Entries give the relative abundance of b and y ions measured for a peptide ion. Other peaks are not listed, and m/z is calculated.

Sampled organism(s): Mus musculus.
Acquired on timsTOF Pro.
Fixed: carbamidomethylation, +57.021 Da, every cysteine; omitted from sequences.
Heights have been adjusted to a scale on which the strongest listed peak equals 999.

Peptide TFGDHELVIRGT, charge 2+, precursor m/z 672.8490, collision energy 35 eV
333.188, 626 "y3"
421.172, 666 "b4"
446.272, 969 "y4"
545.341, 777 "y5"
558.231, 787 "b5"
658.425, 848 "y6"
687.273, 596 "b6"
787.467, 999 "y7"
800.357, 444 "b7"
899.426, 726 "b8"
924.526, 474 "y8"
1012.510, 212 "b9"
1039.553, 494 "y9"
1096.575, 777 "y10"

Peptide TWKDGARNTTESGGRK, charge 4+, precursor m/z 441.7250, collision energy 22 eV
417.257, 827 "y4"
504.289, 999 "y5"
515.757, 656 "b9++"
531.256, 504 "b4"
566.281, 827 "b10++"
617.318, 616 "y12++"
630.802, 747 "b11++"
633.331, 333 "y6"
674.832, 878 "y13++"

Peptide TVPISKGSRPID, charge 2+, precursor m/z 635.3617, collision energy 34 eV
298.176, 437 "b3"
344.182, 526 "y3"
500.283, 500 "y4"
587.315, 196 "y5"
644.336, 455 "y6"
683.409, 321 "b7"
772.431, 321 "y7"
859.463, 999 "y8"
926.542, 544 "b9"
972.547, 624 "y9"
1069.600, 294 "y10"

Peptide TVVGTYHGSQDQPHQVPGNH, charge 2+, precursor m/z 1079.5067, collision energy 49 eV
424.194, 999 "y4"
458.261, 372 "b5"
523.262, 534 "y5"
621.324, 267 "b6"
758.383, 767 "b7"
815.405, 500 "b8"
885.433, 105 "y8"
1013.491, 685 "y9"

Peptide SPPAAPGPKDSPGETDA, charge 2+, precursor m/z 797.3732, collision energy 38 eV
306.130, 999 "y3"
353.182, 268 "b4"
424.219, 667 "b5"
521.272, 166 "b6"
578.293, 255 "b7"
589.246, 327 "y6"
676.278, 102 "y7"
918.468, 174 "b10"
1005.500, 81 "b11"
1073.475, 247 "y11"

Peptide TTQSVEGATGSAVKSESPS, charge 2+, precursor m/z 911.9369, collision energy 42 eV
331.161, 474 "b3"
517.262, 700 "b5"
634.304, 227 "y6"
646.304, 639 "b6"
733.373, 566 "y7"
774.363, 546 "b8"
804.410, 278 "y8"
875.411, 391 "b9"
891.442, 700 "y9"
948.463, 999 "y10"
1049.511, 206 "y11"